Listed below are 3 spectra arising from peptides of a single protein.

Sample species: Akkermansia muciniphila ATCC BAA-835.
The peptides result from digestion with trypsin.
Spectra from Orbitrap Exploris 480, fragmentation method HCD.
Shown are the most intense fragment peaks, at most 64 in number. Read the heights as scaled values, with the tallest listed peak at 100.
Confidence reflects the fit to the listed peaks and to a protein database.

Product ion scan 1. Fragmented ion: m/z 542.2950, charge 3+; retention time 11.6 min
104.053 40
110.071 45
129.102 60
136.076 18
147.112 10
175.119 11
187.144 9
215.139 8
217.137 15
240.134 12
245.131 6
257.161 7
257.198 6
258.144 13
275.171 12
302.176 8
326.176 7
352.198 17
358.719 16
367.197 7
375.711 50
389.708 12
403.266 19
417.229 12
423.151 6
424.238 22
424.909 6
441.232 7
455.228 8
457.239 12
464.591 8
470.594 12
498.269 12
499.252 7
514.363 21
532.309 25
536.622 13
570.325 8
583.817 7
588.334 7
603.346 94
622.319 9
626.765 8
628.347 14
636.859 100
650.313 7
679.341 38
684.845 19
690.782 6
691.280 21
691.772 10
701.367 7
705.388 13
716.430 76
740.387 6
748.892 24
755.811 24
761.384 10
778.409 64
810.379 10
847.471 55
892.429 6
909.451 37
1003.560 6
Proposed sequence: KKSDYGVMLAEKQK [99%]
Annotated peaks: 104.05 = Imm-M, 129.10 = b2²⁺, 136.08 = Imm-Y, 147.11 = y1, 217.14 = internal-ML-CO, 245.13 = internal-ML, 257.16 = y2-H2O, 257.20 = b2, 258.14 = y2-NH3, 275.17 = y2, 302.18 = y5²⁺, 358.72 = y6²⁺, 389.71 = b7²⁺, 403.27 = y3, 423.15 = internal-SDYG, 424.24 = y7²⁺, 455.23 = b8²⁺, 457.24 = internal-AEKQ, 532.31 = y4, 536.62 = precursor-NH3³⁺, 583.82 = y10²⁺, 603.35 = y5, 622.32 = b5, 679.34 = b6, 684.85 = y12²⁺, 716.43 = y6, 748.89 = y13²⁺, 761.38 = b7-NH3, 778.41 = b7, 847.47 = y7, 892.43 = b8-NH3, 909.45 = b8, 1003.56 = y9

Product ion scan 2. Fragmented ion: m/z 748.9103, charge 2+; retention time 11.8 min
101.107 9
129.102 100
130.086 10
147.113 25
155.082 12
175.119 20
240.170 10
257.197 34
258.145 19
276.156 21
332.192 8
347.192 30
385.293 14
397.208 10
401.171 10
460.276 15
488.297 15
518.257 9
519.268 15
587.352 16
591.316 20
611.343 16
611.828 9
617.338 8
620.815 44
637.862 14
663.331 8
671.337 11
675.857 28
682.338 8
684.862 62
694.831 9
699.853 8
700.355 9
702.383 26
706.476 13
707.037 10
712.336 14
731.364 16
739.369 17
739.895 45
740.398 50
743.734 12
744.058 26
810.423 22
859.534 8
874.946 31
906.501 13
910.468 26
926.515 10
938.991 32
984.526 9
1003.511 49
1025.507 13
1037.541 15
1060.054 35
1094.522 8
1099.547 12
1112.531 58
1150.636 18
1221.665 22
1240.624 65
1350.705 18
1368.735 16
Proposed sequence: KKKSDYGVMLAEK [99%]
Annotated peaks: 101.11 = a1, 129.10 = y1-H2O, 130.09 = y1-NH3, 147.11 = y1, 240.17 = b2-NH3, 257.20 = b2, 258.15 = y2-H2O, 276.16 = y2, 347.19 = y3, 385.29 = b3, 460.28 = y4, 587.35 = b5, 591.32 = y5, 611.34 = b11²⁺, 620.82 = y11²⁺, 675.86 = b12²⁺, 684.86 = y12²⁺, 740.40 = precursor-NH3²⁺, 906.50 = b8, 910.47 = y8, 1025.51 = y9, 1037.54 = b9, 1094.52 = y10-H2O, 1112.53 = y10, 1150.64 = b10, 1221.67 = b11, 1240.62 = y11, 1350.71 = b12

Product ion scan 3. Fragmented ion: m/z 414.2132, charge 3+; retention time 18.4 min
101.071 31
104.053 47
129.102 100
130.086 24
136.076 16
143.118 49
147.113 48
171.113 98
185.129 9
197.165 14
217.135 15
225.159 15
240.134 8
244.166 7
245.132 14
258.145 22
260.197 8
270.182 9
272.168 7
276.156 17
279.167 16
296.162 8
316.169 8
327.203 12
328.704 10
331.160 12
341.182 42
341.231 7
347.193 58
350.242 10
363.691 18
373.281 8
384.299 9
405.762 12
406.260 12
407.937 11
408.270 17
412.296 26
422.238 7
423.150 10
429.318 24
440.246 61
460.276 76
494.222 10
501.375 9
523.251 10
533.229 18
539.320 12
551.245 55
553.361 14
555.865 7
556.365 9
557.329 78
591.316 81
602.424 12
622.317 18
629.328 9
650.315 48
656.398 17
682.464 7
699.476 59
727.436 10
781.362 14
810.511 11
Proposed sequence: KSDYGVMLAEK [99%]
Annotated peaks: 104.05 = Imm-M, 129.10 = y1-H2O, 130.09 = y1-NH3, 136.08 = Imm-Y, 147.11 = y1, 258.15 = y2-H2O, 276.16 = y2, 296.16 = y5²⁺, 316.17 = internal-MLA, 331.16 = b3, 347.19 = y3, 423.15 = internal-SDYG, 460.28 = y4, 494.22 = b4, 523.25 = a5, 533.23 = b5-H2O, 551.25 = b5, 591.32 = y5, 622.32 = a6, 650.32 = b6, 781.36 = b7
Likely interfering peptide: KLGIQPTKLLK, charge 3, m/z 413.61; its peaks: 260.20 = y2, 373.28 = y3, 501.38 = y4, 602.42 = y5, 699.48 = y6

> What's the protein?
Small ribosomal subunit protein uS4 (rpsD, B2UNG3).

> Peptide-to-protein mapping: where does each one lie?
KKKSDYGVMLAEK (43-55), KKSDYGVMLAEKQK (44-57), KSDYGVMLAEK (45-55).

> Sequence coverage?
7% (15 of 203 residues).